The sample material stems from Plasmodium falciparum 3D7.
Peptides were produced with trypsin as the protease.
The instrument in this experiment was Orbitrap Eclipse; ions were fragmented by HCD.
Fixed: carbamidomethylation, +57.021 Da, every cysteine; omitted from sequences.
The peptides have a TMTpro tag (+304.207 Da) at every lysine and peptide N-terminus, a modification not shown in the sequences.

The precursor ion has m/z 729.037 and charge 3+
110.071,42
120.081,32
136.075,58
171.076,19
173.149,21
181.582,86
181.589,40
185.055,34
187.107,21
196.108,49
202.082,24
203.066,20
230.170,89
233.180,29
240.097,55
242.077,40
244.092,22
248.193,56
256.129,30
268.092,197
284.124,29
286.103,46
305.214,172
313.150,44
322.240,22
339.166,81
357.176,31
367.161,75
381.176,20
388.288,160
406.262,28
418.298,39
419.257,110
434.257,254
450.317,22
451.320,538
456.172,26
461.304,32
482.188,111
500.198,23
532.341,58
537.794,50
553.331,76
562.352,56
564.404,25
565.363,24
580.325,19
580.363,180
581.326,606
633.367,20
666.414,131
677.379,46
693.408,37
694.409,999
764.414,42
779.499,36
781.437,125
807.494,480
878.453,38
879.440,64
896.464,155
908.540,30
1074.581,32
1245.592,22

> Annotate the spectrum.
451.320: y1+ +K | 580.363: y2+ +E | 781.437: y4+ +SN | 896.464: y5+ +D | 434.257: b1+ +E | 581.326: b2+ +F | 694.409: b3+ +I | 807.494: b4+ +I | 908.540: b5+ +T | 562.352: y2-H2O+ | 677.379: y3-NH3+ | 764.414: y4-NH3+ | 878.453: y5-H2O+ | 879.440: y5-NH3+ | 406.262: a1+ | 553.331: a2+ | 666.414: a3+ | 779.499: a4+ | 185.055: DS-H2O internal | 202.082: SN internal | 203.066: DS internal | 244.092: NE internal | 120.081: imm. F | 305.214: cleaved tag

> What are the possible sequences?
EFIITS[Phospho]DVDSNEK - 98%

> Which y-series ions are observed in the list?
y1, y2, y4 and y5.

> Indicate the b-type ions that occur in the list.
b1, b2, b3, b4 and b5.

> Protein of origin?
Uncharacterized protein (PF3D7_1014900, Q8IJP6), residues 979 to 991.

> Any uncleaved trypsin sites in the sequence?
No.